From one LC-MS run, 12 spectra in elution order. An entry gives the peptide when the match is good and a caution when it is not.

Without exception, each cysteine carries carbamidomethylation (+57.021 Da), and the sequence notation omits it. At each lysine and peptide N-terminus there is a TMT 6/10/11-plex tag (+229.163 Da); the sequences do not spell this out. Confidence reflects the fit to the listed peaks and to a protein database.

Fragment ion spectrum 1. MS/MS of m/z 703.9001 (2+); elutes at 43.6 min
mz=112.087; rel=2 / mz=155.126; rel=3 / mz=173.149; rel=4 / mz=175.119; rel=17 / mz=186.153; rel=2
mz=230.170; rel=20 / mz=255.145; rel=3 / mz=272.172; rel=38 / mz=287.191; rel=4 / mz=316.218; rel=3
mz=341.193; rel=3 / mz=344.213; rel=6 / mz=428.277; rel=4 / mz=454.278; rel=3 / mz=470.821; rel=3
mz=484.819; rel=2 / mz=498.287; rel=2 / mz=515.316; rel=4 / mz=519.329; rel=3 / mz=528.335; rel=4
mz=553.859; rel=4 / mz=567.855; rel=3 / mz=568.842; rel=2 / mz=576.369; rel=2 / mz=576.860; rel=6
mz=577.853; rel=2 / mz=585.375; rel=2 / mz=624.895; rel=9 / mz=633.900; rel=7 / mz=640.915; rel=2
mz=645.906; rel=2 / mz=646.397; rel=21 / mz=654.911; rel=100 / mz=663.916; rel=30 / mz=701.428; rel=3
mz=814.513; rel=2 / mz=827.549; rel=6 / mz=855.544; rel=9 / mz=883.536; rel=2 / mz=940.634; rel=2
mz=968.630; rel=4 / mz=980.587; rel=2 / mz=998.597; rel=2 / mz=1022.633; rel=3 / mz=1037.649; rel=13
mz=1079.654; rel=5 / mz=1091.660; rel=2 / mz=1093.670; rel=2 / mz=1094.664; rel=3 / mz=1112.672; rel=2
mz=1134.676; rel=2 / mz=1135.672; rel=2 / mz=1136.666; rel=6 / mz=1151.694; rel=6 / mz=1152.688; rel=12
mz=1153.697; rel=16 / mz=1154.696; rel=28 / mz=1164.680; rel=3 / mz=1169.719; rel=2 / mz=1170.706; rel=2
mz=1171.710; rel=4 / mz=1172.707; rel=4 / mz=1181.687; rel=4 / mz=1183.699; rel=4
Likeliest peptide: GGPGKLS(+79.97)PR
Certainty: 0.99
Modified residues: phosphorylation on S7 | Precursor neutral mass: 1405.786 Da
Fragment matches:
imm. R-NH3 112.087
y1 175.119
whole tag 230.170
y2-NH3 255.145
y2 272.172
b1 287.191
a2 316.218
y3-H3PO4 341.193
b2 344.213
b5 2+ 428.277
y4-H3PO4 454.278
b6 2+ 484.819
b4 498.287
b7-H3PO4 2+ 519.329
b8-H3PO4 2+ 567.855
precursor-H3PO4 2+ 654.911
a5 827.549
b5 855.544
a6 940.634
b6 968.630
y8-H3PO4 1022.633
b7-H3PO4 1037.649

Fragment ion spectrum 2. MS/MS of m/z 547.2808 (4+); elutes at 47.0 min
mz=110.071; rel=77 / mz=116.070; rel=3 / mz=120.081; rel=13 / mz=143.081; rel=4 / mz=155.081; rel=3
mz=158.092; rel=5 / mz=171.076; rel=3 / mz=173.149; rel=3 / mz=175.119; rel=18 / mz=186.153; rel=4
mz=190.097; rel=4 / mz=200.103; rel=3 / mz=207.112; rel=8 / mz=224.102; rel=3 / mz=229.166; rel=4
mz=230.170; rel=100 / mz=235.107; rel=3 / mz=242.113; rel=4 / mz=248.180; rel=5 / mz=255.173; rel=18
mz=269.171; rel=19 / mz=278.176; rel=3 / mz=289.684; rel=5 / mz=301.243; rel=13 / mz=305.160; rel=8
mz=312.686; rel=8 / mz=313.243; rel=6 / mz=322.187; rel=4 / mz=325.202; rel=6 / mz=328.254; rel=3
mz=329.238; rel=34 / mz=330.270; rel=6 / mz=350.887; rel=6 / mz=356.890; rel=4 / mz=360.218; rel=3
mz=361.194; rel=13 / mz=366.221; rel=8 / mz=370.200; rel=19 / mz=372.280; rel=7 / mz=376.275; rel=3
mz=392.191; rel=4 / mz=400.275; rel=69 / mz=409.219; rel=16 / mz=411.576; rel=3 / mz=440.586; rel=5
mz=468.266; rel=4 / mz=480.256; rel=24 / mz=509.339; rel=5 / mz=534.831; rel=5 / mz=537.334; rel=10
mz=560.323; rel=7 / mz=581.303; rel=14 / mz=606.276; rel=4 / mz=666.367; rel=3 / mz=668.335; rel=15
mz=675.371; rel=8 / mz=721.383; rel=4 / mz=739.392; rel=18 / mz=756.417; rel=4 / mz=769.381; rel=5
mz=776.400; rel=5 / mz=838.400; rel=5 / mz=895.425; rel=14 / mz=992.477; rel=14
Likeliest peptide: VAHSDKPGS(+79.97)TSTASFR
Certainty: 0.95
Close rivals: VAHSDKPGST(+79.97)STASFR (0.05)
Modified residues: phosphorylation on S9 | Precursor neutral mass: 2185.094 Da
Fragment matches for the first candidate:
imm. H 110.071
imm. F 120.081
PG internal 155.081
y1-NH3 158.092
y1 175.119
SF-CO internal 207.112
whole tag 230.170
SF internal 235.107
b3 2+ 269.171
a1 301.243
y2-NH3 305.160
b4 2+ 312.686
y2 322.187
b1 329.238
b5-H2O 2+ 361.194
b6 3+ 366.221
b5 2+ 370.200
a2 372.280
y3-NH3 392.191
b2 400.275
y3 409.219
y4 480.256
a3 509.339
b3 537.334
SDK internal 560.323
y5 581.303
y6 668.335
y11-H3PO4 2+ 675.371
b5-H2O 721.383
b5 739.392
y7 769.381
y13-H3PO4 2+ 776.400
y8-H3PO4 838.400
y9-H3PO4 895.425
y10-H3PO4 992.477

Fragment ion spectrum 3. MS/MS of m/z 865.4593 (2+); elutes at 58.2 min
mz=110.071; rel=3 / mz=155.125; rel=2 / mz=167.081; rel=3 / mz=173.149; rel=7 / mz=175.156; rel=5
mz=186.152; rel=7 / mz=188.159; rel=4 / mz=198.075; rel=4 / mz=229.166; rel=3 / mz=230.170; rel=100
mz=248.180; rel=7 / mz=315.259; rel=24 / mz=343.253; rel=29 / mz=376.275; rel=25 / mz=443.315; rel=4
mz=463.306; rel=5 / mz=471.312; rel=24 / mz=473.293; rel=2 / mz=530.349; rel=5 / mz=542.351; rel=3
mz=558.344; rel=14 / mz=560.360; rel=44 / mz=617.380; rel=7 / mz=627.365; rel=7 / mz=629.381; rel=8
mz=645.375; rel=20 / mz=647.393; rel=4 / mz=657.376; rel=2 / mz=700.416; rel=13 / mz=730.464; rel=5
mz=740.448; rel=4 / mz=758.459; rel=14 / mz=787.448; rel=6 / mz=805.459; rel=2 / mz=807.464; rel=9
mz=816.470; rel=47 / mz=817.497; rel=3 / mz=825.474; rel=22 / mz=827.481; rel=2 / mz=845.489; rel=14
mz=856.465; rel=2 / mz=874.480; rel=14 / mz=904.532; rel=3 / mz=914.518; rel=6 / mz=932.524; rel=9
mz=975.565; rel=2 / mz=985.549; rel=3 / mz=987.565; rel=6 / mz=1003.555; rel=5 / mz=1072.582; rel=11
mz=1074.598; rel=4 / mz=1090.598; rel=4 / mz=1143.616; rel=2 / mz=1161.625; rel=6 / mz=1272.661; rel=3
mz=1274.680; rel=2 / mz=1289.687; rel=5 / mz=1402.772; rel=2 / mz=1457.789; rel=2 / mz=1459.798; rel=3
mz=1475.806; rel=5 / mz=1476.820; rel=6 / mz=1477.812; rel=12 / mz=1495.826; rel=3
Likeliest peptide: IQSSLSSAS(+79.97)PSK
Certainty: 0.99
Modified residues: phosphorylation on S9 | Precursor neutral mass: 1728.904 Da
Fragment matches:
whole tag 230.170
a1 315.259
b1 343.253
y1 376.275
a2 443.315
y2 463.306
b2 471.312
a3 530.349
y3-H2O 542.351
b3 558.344
y3 560.360
a4 617.380
b4-H2O 627.365
y4-H3PO4 629.381
b4 645.375
y5-H3PO4 700.416
a5 730.464
b5-H2O 740.448
b5 758.459
y6-H3PO4 787.448
precursor-H3PO4 2+ 816.470
a6 817.497
b6-H2O 827.481
b6 845.489
y7-H3PO4 874.480
a7 904.532
b7-H2O 914.518
b7 932.524
a8 975.565
b8-H2O 985.549
y8-H3PO4 987.565
b8 1003.555
b9-H3PO4 1072.582
y9-H3PO4 1074.598
y10-H3PO4 1161.625
y11-H3PO4 1289.687

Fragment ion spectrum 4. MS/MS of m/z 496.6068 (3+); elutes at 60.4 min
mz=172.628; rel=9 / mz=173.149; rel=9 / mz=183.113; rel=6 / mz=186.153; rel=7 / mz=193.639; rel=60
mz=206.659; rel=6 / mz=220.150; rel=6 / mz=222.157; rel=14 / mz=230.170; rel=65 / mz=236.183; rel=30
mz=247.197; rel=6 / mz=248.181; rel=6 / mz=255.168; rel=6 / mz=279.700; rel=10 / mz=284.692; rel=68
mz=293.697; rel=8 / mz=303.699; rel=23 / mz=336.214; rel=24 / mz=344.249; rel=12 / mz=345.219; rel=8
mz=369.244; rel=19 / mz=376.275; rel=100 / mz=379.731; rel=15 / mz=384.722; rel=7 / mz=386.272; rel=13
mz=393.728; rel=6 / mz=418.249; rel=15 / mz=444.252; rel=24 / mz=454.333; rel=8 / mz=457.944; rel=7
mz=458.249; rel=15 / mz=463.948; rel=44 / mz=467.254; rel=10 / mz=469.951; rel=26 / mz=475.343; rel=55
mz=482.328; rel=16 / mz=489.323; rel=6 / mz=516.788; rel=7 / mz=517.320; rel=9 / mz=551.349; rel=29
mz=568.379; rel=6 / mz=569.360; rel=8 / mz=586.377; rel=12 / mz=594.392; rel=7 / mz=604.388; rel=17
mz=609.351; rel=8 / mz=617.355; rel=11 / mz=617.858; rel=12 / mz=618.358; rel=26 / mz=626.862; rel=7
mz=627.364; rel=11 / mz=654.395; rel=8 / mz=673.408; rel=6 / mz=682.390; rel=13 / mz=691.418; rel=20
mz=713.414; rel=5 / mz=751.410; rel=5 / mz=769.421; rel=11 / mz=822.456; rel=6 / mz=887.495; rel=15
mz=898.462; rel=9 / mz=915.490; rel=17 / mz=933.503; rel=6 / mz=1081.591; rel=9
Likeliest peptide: RLS(+79.97)MSEVK
Certainty: 0.99
Modified residues: phosphorylation on S3 | Precursor neutral mass: 1486.799 Da
Fragment matches:
b1 2+ 193.639
whole tag 230.170
b3-H3PO4 2+ 284.692
y1 376.275
b1 386.272
b5-H3PO4 2+ 393.728
b6-H3PO4 2+ 458.249
precursor-H3PO4 3+ 463.948
y2 475.343
b2-NH3 482.328
b3-H3PO4 568.379
y3-H2O 586.377
y3 604.388
y4-H2O 673.408
y4 691.418
y5 822.456
b6-H3PO4 915.490

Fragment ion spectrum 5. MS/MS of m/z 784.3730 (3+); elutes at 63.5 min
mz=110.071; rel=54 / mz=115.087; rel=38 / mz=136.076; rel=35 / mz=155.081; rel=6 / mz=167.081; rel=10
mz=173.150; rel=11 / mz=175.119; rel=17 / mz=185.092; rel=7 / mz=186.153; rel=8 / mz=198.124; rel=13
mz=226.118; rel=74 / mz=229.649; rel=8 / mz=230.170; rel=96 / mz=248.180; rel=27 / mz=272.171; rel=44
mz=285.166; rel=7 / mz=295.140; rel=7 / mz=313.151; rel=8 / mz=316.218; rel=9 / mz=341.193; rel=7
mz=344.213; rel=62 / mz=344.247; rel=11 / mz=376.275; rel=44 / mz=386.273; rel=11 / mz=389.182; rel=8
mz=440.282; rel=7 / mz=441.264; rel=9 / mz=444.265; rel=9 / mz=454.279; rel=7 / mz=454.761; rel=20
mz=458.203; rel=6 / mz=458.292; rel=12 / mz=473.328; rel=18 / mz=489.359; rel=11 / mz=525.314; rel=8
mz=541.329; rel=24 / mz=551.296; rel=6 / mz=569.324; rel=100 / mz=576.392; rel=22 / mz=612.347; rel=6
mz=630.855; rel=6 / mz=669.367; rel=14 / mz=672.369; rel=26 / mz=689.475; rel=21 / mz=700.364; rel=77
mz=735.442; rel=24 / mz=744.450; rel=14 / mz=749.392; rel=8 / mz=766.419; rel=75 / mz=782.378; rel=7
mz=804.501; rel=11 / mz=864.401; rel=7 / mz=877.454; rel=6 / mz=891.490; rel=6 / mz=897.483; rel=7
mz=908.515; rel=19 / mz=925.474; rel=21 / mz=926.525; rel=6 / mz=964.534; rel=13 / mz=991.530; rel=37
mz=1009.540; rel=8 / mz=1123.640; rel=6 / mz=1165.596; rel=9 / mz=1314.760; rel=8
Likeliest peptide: NPQMPQYSSPQPGSALS(+79.97)PR
Certainty: 0.99
Modified residues: phosphorylation on S17 | Precursor neutral mass: 2350.097 Da
Fragment matches:
imm. Y 136.076
PG internal 155.081
SP-H2O internal 167.081
y1 175.119
SP internal 185.092
PQ-CO internal 198.124
PQ internal 226.118
whole tag 230.170
y2 272.171
SPQ-H2O internal 295.140
SPQ internal 313.151
a1 316.218
y3-H3PO4 341.193
b1 344.213
PQY internal 389.182
b2 441.264
y4-H3PO4 454.279
y5-H3PO4 525.314
a3 541.329
b3 569.324
y6-H3PO4 612.347
y7-H3PO4 669.367
a4 672.369
b4 700.364
y8-H3PO4 766.419
y8 864.401
a6 897.483
b6 925.474
y10-H3PO4 991.530
y12-H3PO4 1165.596

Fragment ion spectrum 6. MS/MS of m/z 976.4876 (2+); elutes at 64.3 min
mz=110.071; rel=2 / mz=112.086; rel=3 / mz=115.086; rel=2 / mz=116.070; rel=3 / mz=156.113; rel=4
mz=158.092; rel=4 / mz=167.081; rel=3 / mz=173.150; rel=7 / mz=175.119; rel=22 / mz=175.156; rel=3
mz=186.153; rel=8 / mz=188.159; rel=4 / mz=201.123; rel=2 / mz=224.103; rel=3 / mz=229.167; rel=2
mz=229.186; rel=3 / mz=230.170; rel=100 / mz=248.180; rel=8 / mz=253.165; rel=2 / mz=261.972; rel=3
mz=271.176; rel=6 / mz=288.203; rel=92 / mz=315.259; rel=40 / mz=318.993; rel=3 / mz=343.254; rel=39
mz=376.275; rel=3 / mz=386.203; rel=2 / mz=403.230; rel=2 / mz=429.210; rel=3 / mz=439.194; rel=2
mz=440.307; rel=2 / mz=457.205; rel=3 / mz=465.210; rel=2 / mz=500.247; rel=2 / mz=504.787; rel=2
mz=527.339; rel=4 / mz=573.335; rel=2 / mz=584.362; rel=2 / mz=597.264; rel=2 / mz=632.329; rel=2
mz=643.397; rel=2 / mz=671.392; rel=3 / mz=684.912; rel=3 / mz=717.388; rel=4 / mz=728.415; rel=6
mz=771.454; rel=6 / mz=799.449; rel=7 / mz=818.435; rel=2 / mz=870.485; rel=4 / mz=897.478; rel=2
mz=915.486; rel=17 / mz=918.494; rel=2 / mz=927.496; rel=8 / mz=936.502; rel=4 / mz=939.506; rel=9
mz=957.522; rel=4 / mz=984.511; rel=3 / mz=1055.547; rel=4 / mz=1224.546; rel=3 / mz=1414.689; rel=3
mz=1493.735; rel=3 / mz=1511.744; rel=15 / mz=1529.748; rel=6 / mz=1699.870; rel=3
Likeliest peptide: LPSGSGAAS(+79.97)PTGSAVDIR
Certainty: 0.99
Modified residues: phosphorylation on S9 | Precursor neutral mass: 1950.961 Da
Fragment matches:
imm. R-NH3 112.086
y1-NH3 158.092
y1 175.119
whole tag 230.170
y2-NH3 271.176
y2 288.203
a1 315.259
b1 343.254
y3-NH3 386.203
y3 403.230
b2 440.307
PSGSGA internal 457.205
b3 527.339
y5 573.335
b4 584.362
a5 643.397
b5 671.392
y7 717.388
b6 728.415
a7 771.454
b7 799.449
y8 818.435
b8 870.485
y9-H2O 897.478
y9 915.486
precursor-H3PO4 2+ 927.496
b9-H3PO4 939.506
y10-H3PO4 984.511
y11-H3PO4 1055.547
y16-H3PO4 1414.689
y17-H3PO4 1511.744

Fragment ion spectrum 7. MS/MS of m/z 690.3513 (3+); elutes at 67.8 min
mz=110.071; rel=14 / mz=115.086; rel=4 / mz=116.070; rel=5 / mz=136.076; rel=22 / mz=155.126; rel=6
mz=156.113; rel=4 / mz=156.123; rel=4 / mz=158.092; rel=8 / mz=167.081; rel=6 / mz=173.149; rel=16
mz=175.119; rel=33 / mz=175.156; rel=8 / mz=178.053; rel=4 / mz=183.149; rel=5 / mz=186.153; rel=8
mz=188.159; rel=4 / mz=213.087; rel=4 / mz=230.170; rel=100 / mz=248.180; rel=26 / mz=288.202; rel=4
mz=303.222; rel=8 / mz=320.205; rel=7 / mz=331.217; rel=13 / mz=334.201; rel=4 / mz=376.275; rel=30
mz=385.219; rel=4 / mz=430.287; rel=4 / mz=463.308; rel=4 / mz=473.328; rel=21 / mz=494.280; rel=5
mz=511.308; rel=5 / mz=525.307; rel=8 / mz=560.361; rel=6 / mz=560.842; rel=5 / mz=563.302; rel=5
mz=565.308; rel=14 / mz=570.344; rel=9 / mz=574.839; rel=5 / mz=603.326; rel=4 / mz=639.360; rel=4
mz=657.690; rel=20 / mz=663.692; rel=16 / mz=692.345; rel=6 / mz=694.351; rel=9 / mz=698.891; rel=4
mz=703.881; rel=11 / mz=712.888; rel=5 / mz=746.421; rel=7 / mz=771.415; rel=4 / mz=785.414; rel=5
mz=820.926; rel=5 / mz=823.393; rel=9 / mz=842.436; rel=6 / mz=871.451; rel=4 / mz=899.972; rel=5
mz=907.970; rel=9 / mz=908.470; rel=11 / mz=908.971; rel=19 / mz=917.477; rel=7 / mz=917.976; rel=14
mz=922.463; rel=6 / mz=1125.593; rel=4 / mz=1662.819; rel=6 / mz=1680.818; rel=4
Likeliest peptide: TYS(+79.97)EKVEEYNLR
Certainty: 0.99
Modified residues: phosphorylation on S3 | Precursor neutral mass: 2068.032 Da
Fragment matches:
imm. Y 136.076
y1-NH3 158.092
y1 175.119
whole tag 230.170
y2 288.202
a1 303.222
b1 331.217
y3-NH3 385.219
b2 494.280
b5-H3PO4 2+ 525.307
b3-H3PO4 563.302
y4 565.308
b6-H3PO4 2+ 574.839
b7-H3PO4 2+ 639.360
precursor-H3PO4 3+ 657.690
b4-H3PO4 692.345
y5 694.351
b8-H3PO4 2+ 703.881
b9-H3PO4 2+ 785.414
y11-H3PO4 2+ 820.926
y6 823.393
b10-H3PO4 2+ 842.436
y7 922.463

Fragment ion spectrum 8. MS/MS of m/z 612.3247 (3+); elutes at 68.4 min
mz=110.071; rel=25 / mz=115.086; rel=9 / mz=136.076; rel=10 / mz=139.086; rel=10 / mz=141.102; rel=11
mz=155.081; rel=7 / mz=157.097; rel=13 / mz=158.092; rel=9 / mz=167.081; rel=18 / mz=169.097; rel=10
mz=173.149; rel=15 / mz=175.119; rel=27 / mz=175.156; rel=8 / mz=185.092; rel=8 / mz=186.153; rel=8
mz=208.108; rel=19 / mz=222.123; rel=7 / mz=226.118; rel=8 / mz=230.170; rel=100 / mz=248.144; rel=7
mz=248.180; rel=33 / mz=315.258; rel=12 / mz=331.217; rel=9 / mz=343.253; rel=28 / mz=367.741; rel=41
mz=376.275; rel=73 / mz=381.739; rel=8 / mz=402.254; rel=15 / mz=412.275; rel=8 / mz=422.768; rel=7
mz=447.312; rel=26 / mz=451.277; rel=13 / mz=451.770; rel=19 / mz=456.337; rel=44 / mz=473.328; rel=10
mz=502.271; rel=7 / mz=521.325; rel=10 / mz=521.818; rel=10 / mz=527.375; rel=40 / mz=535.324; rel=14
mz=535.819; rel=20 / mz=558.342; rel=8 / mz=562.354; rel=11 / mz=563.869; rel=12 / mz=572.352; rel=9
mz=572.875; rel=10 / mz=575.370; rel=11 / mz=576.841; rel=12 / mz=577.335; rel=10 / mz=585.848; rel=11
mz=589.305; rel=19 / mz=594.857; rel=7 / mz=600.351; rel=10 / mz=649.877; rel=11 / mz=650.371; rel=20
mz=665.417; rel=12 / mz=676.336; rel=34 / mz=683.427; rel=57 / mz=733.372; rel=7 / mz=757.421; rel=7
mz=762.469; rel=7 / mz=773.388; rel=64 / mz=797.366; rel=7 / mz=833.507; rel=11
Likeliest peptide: LLASS(+79.97)PALPSSGAQAR
Certainty: 0.75
Close rivals: LLAS(+79.97)SPALPSSGAQAR (0.25)
Precursor neutral mass: 1833.952 Da
Fragment matches for the first candidate:
y1-NH3 158.092
y1 175.119
whole tag 230.170
a1 315.258
b1 343.253
b2 456.337
y5 502.271
b3 527.375
y6 589.305
y7 676.336
b5-H3PO4 683.427
y8 773.388

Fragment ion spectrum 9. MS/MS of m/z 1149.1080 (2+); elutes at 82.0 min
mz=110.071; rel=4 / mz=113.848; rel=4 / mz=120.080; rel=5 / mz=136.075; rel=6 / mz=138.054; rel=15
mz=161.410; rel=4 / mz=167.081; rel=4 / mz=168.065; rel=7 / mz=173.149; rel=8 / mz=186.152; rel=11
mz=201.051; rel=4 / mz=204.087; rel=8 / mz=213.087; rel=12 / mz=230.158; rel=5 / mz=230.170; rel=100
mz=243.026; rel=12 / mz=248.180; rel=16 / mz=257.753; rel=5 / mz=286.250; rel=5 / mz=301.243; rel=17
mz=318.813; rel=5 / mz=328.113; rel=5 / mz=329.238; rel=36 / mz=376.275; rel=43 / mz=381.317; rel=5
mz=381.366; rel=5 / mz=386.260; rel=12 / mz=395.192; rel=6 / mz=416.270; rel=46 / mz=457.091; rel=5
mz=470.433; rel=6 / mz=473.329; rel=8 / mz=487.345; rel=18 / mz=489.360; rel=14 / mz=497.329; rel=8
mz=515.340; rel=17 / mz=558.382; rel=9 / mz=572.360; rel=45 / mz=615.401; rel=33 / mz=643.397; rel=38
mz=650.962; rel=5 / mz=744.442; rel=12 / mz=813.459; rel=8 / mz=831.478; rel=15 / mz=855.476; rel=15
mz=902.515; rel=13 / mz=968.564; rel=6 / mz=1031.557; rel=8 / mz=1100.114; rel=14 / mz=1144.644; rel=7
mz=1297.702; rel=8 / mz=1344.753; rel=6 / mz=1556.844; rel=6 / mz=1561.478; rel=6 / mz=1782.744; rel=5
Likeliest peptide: VSVGAPDLSLEASEGS(+79.97)IK
Certainty: 0.98
Modified residues: phosphorylation on S16 | Precursor neutral mass: 2296.201 Da
Fragment matches:
PD internal 213.087
whole tag 230.170
a1 301.243
b1 329.238
y1 376.275
b2 416.270
a3 487.345
y2 489.360
b3-H2O 497.329
b3 515.340
y3-H3PO4 558.382
b4 572.360
y4-H3PO4 615.401
b5 643.397
y5-H3PO4 744.442
y6-H3PO4 831.478
b7 855.476
y7-H3PO4 902.515
b8 968.564
y8-H3PO4 1031.557
precursor-H3PO4 2+ 1100.114
y9-H3PO4 1144.644
y11-H3PO4 1344.753
y13-H3PO4 1556.844

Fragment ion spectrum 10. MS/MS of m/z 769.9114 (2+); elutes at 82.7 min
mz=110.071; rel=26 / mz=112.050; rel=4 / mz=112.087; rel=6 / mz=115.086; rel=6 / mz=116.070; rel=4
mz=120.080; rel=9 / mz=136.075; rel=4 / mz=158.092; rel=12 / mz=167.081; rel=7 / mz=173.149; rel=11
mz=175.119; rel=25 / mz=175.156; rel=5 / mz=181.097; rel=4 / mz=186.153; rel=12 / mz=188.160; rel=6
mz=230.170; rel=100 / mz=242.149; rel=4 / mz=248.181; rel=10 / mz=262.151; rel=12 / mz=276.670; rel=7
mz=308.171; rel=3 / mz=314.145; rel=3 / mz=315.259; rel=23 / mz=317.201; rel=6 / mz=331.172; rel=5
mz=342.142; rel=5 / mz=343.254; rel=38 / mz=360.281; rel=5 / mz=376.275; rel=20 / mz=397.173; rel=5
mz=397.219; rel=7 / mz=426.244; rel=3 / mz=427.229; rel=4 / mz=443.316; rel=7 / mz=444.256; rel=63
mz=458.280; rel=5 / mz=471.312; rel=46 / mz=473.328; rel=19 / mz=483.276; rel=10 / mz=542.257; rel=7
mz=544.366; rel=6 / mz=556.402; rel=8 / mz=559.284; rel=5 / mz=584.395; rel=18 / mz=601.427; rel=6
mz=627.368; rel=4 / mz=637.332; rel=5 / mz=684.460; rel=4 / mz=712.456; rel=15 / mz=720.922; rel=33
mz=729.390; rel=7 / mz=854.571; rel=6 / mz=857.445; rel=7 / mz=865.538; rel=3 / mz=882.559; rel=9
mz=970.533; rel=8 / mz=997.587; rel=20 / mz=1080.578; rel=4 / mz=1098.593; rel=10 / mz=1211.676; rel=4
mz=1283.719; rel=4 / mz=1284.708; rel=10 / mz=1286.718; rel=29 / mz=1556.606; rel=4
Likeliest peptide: LQLQGLDLS(+79.97)SR
Certainty: 0.95
Close rivals: LQLQGLDLSS(+79.97)R (0.05)
Modified residues: phosphorylation on S9 | Precursor neutral mass: 1537.808 Da
Fragment matches for the first candidate:
imm. R-NH3 112.087
y1-NH3 158.092
y1 175.119
whole tag 230.170
QL internal 242.149
y2 262.151
a1 315.259
y3-H3PO4 331.172
b1 343.254
QLQG internal 427.229
a2 443.316
y4-H3PO4 444.256
b2 471.312
a3 556.402
y5-H3PO4 559.284
b3 584.395
a4 684.460
b4 712.456
precursor-H3PO4 2+ 720.922
y7-H3PO4 729.390
y8-H3PO4 857.445
b6-NH3 865.538
b6 882.559
y9-H3PO4 970.533
b7 997.587
y10-H3PO4 1098.593

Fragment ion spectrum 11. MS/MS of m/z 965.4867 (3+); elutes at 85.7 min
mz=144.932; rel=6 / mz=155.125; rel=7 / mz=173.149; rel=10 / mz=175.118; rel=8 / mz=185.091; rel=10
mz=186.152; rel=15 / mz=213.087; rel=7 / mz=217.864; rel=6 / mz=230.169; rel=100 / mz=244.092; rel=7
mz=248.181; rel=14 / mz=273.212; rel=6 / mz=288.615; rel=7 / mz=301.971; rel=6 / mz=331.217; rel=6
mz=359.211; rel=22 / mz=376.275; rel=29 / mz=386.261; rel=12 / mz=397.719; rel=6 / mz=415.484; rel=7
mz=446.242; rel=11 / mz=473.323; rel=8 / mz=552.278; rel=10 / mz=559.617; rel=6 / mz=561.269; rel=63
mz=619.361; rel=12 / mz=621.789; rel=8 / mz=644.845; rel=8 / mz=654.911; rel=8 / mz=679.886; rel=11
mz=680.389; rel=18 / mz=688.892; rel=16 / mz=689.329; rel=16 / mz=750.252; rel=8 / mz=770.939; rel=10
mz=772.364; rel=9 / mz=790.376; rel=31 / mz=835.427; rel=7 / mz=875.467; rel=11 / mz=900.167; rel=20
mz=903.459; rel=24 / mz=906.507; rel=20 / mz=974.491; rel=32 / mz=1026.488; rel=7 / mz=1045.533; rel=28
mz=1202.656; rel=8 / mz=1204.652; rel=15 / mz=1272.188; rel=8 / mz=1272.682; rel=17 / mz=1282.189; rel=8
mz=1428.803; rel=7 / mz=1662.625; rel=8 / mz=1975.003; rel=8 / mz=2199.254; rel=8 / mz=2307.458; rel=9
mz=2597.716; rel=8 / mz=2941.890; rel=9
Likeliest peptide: ESDQTLAALLS(+79.97)PKESS(+79.97)GGEK
Certainty: 0.50
Close rivals: ESDQTLAALLS(+79.97)PKES(+79.97)SGGEK (0.45)
Precursor neutral mass: 2893.438 Da
Fragment matches for the first candidate:
whole tag 230.169
GGE internal 244.092
a1 331.217
b1 359.211
y1 376.275
b2 446.242
b3 561.269
y4 619.361
y9-H3PO4 2+ 679.886
y9-H3PO4 2+ iso1 680.389
b4 689.329
b5-H2O 772.364
b5 790.376
a6 875.467
b6 903.459
b7 974.491
b8 1045.533

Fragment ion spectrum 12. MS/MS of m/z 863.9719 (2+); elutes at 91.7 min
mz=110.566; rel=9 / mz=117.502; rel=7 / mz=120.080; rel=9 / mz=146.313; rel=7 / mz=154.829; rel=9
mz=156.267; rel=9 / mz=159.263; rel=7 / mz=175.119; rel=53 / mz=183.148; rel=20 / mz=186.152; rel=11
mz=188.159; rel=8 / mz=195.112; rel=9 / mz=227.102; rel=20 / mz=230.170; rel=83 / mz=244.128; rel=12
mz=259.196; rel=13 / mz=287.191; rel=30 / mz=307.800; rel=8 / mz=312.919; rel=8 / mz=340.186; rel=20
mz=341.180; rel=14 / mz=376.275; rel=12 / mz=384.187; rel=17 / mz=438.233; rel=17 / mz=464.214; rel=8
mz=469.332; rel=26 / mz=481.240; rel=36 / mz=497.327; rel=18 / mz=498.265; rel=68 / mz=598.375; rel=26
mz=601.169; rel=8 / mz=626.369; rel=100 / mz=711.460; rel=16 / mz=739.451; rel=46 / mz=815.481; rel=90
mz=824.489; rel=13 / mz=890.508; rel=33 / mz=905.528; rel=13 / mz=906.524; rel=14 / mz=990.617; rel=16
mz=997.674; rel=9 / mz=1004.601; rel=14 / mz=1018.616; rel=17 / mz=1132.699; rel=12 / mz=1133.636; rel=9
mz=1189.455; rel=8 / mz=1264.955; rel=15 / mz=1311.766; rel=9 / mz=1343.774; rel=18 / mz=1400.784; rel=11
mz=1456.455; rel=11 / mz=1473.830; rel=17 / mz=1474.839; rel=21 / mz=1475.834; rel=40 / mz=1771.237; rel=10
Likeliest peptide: GPLELPS(+79.97)IIPPER
Certainty: 0.99
Modified residues: phosphorylation on S7 | Precursor neutral mass: 1725.929 Da
Fragment matches:
y1 175.119
PP internal 195.112
PE internal 227.102
whole tag 230.170
a1 259.196
b1 287.191
PLE internal 340.186
y3-NH3 384.187
a3 469.332
y4-NH3 481.240
b3 497.327
y4 498.265
a4 598.375
b4 626.369
a5 711.460
b5 739.451
y8-H3PO4 890.508
b7-H3PO4 905.528
b7-H3PO4 iso1 906.524
b8-H3PO4 1018.616

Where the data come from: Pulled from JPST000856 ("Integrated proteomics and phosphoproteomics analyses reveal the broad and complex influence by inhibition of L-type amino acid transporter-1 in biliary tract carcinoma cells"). The sample was taken from Homo sapiens. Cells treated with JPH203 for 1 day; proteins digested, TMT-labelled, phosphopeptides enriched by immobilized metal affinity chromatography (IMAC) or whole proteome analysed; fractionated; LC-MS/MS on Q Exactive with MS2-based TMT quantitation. Experimental condition: strain: HuCCT1; material: biliary tract cancer cells; extract: IMAC phosphopeptide enrichment. Protein digestion was performed with trypsin. Acquired on Q Exactive.